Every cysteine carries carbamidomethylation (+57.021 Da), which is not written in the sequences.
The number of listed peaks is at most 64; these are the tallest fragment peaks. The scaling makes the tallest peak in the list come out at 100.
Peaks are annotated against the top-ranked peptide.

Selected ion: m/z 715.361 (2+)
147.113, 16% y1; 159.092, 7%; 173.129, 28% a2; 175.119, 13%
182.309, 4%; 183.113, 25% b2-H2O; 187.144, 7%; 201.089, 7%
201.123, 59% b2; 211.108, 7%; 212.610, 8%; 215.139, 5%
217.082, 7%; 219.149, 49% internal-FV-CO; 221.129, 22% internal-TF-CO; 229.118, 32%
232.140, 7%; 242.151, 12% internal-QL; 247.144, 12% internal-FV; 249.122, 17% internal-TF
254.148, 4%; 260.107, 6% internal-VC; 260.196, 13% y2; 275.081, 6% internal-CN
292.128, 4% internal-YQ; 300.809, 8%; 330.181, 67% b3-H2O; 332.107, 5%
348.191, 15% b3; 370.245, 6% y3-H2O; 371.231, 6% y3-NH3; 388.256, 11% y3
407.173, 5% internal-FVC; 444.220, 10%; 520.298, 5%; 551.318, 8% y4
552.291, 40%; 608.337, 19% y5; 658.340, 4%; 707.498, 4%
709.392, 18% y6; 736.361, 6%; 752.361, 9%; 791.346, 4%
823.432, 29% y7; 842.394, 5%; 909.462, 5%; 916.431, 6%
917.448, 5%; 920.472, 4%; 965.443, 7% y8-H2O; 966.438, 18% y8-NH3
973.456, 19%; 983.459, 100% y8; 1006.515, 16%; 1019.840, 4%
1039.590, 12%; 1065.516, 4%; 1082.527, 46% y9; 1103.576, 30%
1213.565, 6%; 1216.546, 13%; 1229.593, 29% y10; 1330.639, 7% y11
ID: VTFVCNTGYQLK, 99%
Share of listed intensity explained: 66%
Bond coverage: 11 of 11
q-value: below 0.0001
Observed mass: 1428.707 Da

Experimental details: Sample organism: Rattus norvegicus. Recorded for this sample: strain: Sprague-Dawley; material: liver; treatment: none (standard diet alone); dose: 0 mg/kg body weight; medium: standard diet; time: 12 weeks. Peptides were produced with trypsin as the protease. Spectra were recorded on Q Exactive using HCD fragmentation.